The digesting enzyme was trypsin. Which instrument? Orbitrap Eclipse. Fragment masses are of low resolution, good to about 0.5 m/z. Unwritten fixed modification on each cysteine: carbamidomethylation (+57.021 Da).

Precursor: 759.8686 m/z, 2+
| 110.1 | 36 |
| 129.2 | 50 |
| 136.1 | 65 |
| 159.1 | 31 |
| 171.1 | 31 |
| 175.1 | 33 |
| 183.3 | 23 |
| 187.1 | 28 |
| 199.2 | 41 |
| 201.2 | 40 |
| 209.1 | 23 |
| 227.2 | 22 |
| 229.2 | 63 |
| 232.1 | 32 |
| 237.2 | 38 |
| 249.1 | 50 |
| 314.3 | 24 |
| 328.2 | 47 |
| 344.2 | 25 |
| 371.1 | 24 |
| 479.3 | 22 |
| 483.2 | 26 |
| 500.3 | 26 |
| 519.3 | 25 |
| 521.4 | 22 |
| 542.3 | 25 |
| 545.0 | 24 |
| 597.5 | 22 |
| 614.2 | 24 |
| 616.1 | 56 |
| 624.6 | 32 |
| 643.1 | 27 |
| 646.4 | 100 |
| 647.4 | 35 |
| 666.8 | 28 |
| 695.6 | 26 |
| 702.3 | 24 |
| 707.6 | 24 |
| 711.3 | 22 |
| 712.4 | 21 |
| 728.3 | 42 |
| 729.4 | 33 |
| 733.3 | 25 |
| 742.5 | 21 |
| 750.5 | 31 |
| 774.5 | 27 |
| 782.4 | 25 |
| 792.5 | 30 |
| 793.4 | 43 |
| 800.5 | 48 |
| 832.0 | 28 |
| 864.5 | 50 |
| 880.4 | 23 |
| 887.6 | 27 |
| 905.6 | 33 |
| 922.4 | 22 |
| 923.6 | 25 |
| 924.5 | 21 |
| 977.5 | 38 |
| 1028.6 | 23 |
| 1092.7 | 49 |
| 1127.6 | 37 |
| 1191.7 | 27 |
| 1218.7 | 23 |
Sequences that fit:
  EVVVDLAM[+15.9949]PMADGR: very likely, 95%
Calculated mass: 1517.7218 Da
Error: +0.6 ppm
Bonds covered: 10 of 13
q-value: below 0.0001
Interpreted peaks:
175.1 → y1
232.1 → y2
646.4 → y6
793.4 → y7
864.5 → y8
977.5 → y9
1092.7 → y10
1191.7 → y11
695.6 → y13(2+)
229.2 → b2
328.2 → b3
542.3 → b5
201.2 → a2
647.4 → y6 iso1